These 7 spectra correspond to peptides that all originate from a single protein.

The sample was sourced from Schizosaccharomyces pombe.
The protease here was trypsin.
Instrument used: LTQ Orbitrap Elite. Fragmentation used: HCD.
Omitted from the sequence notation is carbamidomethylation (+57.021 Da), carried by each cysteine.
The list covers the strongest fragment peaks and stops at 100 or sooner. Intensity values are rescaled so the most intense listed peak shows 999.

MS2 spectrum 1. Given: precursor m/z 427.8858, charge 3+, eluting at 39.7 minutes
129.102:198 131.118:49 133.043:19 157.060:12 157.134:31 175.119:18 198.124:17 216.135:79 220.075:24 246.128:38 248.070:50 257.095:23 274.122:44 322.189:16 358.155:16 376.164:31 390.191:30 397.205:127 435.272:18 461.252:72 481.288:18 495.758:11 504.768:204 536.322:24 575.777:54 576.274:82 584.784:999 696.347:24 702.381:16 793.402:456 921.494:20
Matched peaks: {"y1": 175.12, "y2": 322.19, "y3": 435.27, "y4": 536.32, "y5": 696.35, "y6": 793.40, "y6^2+": 397.21, "y7": 921.49, "y7^2+": 461.25, "y8^2+": 504.77, "y9^2+": 584.78, "y9^3+": 390.19, "b2": 274.12, "y8-H2O^2+": 495.76, "y9-H2O^2+": 575.78, "y9-NH3^2+": 576.27, "a2": 246.13, "int(SK-H2O)": 198.12, "int(SK)": 216.14, "int(CS-CO)": 220.08, "int(CS)": 248.07, "int(CSK-H2O)": 358.16, "int(CSK)": 376.16, "Imm-C(cam)": 133.04}
Peptide candidates: {"ICSKPCTIFR": "99%"}

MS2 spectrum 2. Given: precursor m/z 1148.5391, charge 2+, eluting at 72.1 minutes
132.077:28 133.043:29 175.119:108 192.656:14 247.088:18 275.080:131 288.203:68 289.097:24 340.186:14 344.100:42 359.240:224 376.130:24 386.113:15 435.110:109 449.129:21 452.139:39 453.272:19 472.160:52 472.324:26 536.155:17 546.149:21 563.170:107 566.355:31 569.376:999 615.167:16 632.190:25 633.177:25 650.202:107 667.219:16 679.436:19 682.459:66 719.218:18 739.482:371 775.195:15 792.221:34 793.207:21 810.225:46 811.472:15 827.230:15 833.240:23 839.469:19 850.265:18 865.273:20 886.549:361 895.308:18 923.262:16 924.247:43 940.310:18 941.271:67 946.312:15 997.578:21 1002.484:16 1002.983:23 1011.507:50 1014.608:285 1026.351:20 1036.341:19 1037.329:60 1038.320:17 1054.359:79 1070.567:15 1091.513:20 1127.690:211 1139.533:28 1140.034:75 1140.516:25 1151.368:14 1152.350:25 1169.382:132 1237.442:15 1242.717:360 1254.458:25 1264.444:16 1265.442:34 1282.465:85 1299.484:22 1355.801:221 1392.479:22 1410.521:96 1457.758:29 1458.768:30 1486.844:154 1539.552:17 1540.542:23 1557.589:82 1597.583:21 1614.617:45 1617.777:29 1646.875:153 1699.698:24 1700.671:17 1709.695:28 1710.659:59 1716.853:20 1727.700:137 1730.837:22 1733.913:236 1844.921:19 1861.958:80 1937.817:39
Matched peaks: {"y1": 175.12, "y2": 288.20, "y3": 359.24, "y4": 472.32, "y5": 569.38, "y6": 682.46, "y7": 739.48, "y8": 886.55, "y9": 1014.61, "y10": 1127.69, "y11": 1242.72, "y12": 1355.80, "y13": 1486.84, "y14": 1646.88, "y15": 1733.91, "y16": 1861.96, "y17^2+": 1011.51, "y18^2+": 1091.51, "b2": 275.08, "b3": 435.11, "b4": 563.17, "b5": 650.20, "b6": 810.23, "b7": 941.27, "b8": 1054.36, "b9": 1169.38, "b10": 1282.47, "b11": 1410.52, "b12": 1557.59, "b13": 1614.62, "b14": 1727.70, "y9-NH3": 997.58, "y16-NH3": 1844.92, "y17-NH3^2+": 1002.98, "b5-H2O": 632.19, "b5-NH3": 633.18, "b6-H2O": 792.22, "b6-NH3": 793.21, "b7-H2O": 923.26, "b7-NH3": 924.25, "b8-H2O": 1036.34, "b8-NH3": 1037.33, "b9-H2O": 1151.37, "b9-NH3": 1152.35, "b10-NH3": 1265.44, "b13-NH3": 1597.58, "b14-H2O": 1709.70, "b14-NH3": 1710.66, "a2": 247.09, "a14": 1699.70, "precursor-H2O^2+": 1139.53, "precursor-NH3^2+": 1140.03, "int(CQ)": 289.10, "int(CQS)": 376.13, "int(CCQ)": 449.13, "int(CCQS)": 536.16, "Imm-C(cam)": 133.04}
Peptide candidates: {"NCCQSCMLDLQFGLPIALR": "99%"}

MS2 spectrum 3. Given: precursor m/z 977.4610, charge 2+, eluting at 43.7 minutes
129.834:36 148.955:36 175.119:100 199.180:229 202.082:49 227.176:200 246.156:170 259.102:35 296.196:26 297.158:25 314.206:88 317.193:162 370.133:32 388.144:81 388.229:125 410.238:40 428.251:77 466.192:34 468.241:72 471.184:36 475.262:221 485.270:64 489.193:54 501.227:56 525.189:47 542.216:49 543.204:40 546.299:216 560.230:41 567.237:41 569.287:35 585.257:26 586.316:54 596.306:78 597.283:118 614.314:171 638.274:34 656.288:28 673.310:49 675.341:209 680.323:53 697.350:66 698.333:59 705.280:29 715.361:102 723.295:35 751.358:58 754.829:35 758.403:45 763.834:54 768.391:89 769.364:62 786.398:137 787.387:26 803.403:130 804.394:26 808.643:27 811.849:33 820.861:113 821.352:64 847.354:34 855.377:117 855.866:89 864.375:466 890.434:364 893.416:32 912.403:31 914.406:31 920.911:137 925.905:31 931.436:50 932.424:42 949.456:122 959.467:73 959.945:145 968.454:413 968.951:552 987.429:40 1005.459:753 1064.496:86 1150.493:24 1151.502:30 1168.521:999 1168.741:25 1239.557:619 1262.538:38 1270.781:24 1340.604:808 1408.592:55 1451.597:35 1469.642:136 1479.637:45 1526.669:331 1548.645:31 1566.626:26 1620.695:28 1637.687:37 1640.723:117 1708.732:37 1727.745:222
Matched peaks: {"y1": 175.12, "y2": 246.16, "y3": 317.19, "y4": 388.23, "y5": 475.26, "y6": 546.30, "y7": 675.34, "y8": 803.40, "y9": 890.43, "y10": 1005.46, "y11": 1168.52, "y12": 1239.56, "y13": 1340.60, "y14": 1469.64, "y15": 1526.67, "y15^2+": 763.83, "y16": 1640.72, "y16^2+": 820.86, "y17": 1727.75, "y17^2+": 864.38, "y18^2+": 920.91, "b2": 227.18, "b3": 314.21, "b4": 428.25, "b5": 485.27, "b6": 614.31, "b7": 715.36, "b8": 786.40, "b9": 949.46, "b10": 1064.50, "y15-H2O^2+": 754.83, "y16-H2O^2+": 811.85, "y17-H2O^2+": 855.38, "y17-NH3^2+": 855.87, "y18-NH3^2+": 912.40, "b3-H2O": 296.20, "b4-H2O": 410.24, "b5-NH3": 468.24, "b6-H2O": 596.31, "b6-NH3": 597.28, "b7-H2O": 697.35, "b7-NH3": 698.33, "b8-H2O": 768.39, "b8-NH3": 769.36, "b16-NH3": 1620.70, "a2": 199.18, "a6": 586.32, "a8": 758.40, "precursor-H2O^2+": 968.45, "precursor-NH3^2+": 968.95, "int(SN)": 202.08, "int(SNG)": 259.10, "int(SNGE)": 388.14}
Peptide candidates: {"LLSNGETAYDSQEASAAAR": "99%"}

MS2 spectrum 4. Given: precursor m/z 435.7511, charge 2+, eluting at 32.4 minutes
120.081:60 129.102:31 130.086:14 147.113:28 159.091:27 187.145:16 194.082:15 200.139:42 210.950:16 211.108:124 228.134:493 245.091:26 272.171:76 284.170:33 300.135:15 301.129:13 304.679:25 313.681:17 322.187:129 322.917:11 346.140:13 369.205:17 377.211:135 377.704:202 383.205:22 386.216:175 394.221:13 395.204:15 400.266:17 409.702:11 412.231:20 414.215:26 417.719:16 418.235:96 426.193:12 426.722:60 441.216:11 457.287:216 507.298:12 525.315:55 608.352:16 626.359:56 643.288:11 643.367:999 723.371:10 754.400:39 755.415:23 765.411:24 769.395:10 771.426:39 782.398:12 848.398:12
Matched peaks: {"y2": 272.17, "y3": 400.27, "y4": 457.29, "y5": 643.37, "y5^2+": 322.19, "y6": 771.43, "y6^2+": 386.22, "b2": 228.13, "b3": 414.22, "y6-NH3": 754.40, "y6-NH3^2+": 377.70, "b2-NH3": 211.11, "a2": 200.14, "Imm-W": 159.09}
Peptide candidates: {"VQWGKPR": "99%"}

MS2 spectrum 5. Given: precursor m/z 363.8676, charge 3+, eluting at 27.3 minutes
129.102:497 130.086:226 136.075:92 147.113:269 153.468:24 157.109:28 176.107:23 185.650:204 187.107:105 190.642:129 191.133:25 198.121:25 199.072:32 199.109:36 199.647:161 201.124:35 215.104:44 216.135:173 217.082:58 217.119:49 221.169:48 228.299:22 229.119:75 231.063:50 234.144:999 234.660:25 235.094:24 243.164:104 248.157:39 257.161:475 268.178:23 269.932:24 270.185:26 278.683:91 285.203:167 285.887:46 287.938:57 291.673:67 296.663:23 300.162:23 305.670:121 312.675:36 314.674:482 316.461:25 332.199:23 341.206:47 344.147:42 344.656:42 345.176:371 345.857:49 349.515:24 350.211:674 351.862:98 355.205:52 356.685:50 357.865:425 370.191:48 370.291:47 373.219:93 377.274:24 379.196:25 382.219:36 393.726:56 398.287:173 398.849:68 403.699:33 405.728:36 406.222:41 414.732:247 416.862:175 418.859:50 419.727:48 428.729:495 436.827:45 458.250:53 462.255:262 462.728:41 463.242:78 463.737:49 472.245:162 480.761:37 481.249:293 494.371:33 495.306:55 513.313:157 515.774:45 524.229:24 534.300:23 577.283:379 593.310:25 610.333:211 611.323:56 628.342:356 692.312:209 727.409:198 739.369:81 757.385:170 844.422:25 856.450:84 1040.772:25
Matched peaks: {"y1": 147.11, "y2": 234.14, "y4": 462.26, "y5": 577.28, "y6": 692.31, "b2": 285.20, "b3": 398.29, "b3^2+": 199.65, "b4": 513.31, "b4^2+": 257.16, "b5": 628.34, "b5^2+": 314.67, "b6": 727.41, "b7": 856.45, "b7^2+": 428.73, "b8^2+": 472.25, "y1-H2O": 129.10, "y1-NH3": 130.09, "y2-H2O": 216.14, "y2-NH3": 217.12, "y3-H2O": 345.18, "b2-NH3": 268.18, "b3-H2O^2+": 190.64, "b3-NH3^2+": 191.13, "b4-H2O": 495.31, "b4-H2O^2+": 248.16, "b5-H2O": 610.33, "b5-H2O^2+": 305.67, "b6-H2O^2+": 355.21, "b7-H2O^2+": 419.73, "b8-H2O^2+": 463.24, "b8-NH3^2+": 463.74, "a3": 370.29, "precursor-H2O^3+": 357.87, "int(DV-CO)": 187.11, "int(ES-H2O)": 199.07, "int(LD-CO)": 201.12, "int(DV)": 215.10, "int(ES)": 217.08, "int(LD)": 229.12, "int(DD)": 231.06, "int(LDD)": 344.15}
Peptide candidates: {"RKLDDVESK": "99%"}

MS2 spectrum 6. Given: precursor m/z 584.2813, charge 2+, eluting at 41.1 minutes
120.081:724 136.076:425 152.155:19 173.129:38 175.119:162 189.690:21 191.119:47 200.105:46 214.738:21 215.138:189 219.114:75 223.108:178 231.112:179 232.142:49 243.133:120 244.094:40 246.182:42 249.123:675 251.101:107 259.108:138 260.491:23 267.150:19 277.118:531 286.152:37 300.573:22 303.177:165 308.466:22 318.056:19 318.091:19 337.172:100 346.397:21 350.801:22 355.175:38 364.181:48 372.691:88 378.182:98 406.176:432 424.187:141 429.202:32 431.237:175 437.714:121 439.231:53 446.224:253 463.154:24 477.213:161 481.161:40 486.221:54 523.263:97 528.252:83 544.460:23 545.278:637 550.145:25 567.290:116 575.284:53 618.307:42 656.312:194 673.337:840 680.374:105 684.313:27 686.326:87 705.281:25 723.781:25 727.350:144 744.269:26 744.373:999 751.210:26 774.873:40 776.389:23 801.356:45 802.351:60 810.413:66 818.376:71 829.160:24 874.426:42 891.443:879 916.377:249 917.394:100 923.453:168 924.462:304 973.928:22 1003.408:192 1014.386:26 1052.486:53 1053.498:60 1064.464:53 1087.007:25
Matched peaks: {"y1": 175.12, "y2": 303.18, "y3": 431.24, "y4": 545.28, "y5": 673.34, "y5^2+": 337.17, "y6": 744.37, "y6^2+": 372.69, "y7": 891.44, "y7^2+": 446.22, "b2": 277.12, "b3": 424.19, "y2-NH3": 286.15, "y4-NH3": 528.25, "y5-NH3": 656.31, "y6-NH3": 727.35, "y6-NH3^2+": 364.18, "y7-NH3^2+": 437.71, "b2-H2O": 259.11, "b3-H2O": 406.18, "b4-H2O": 477.21, "a2": 249.12, "int(FA-CO)": 191.12, "int(AQ)": 200.11, "int(FA)": 219.11, "Imm-F": 120.08}
Peptide candidates: {"EFFAQNQQR": "99%"}

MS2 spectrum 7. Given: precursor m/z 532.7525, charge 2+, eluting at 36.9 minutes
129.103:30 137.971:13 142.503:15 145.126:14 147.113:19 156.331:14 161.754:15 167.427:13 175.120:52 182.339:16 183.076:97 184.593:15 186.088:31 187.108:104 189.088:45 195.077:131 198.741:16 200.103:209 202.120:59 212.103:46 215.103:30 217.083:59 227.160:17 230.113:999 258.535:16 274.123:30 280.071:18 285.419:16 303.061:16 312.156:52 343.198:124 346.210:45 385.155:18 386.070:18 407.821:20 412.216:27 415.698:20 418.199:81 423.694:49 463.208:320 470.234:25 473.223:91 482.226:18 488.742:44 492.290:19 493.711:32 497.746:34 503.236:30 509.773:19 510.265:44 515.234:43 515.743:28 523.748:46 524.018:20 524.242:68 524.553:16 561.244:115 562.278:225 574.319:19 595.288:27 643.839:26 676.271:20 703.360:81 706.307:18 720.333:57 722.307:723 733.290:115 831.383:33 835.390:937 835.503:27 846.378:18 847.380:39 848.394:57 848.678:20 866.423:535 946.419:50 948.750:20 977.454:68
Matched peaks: {"y1": 175.12, "y4": 463.21, "y5": 562.28, "y6": 722.31, "y7": 835.39, "y7^2+": 418.20, "y8^2+": 482.23, "b2": 230.11, "b3": 343.20, "y8-NH3": 946.42, "b2-H2O": 212.10, "a2": 202.12, "precursor-H2O^2+": 523.75, "precursor-NH3^2+": 524.24, "int(IC)": 274.12}
Peptide candidates: {"TQICVGCAR": "99%"}

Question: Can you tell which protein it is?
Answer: Pre-mRNA-splicing factor cwf5 (cwf5, O59800).

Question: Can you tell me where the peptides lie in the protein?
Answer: ICSKPCTIFR (46-55), TQICVGCAR (67-75), NCCQSCMLDLQFGLPIALR (78-96), EFFAQNQQR (114-122), LLSNGETAYDSQEASAAAR (123-141), RKLDDVESK (159-167), VQWGKPR (281-287).

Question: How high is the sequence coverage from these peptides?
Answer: 82 of 354 residues (23%).